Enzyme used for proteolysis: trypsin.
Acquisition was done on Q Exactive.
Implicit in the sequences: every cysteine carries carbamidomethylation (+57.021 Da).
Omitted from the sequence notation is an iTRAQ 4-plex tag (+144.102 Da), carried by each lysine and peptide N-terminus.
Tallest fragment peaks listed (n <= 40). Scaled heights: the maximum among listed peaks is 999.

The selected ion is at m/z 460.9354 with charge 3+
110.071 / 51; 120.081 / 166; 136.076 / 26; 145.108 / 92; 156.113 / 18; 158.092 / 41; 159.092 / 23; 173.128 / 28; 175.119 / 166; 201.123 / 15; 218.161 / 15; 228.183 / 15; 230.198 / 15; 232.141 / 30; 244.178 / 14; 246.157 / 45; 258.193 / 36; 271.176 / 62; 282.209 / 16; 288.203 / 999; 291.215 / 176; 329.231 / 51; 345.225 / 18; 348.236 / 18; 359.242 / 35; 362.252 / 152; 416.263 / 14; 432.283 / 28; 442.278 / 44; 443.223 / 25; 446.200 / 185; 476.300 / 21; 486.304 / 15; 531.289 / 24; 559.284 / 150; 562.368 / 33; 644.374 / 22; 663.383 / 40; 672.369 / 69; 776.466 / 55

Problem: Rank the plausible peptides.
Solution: EGDLLFTVAK (almost certain, 99%)

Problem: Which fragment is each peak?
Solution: 446.20 (b3), 291.22 (y1), 120.08 (immonium F), 362.25 (y2), 559.28 (b4), 145.11 (cleaved tag), 672.37 (b5), 246.16 (a1), 562.37 (y4), 531.29 (a4), 644.37 (a5), 345.23 (y2-NH3)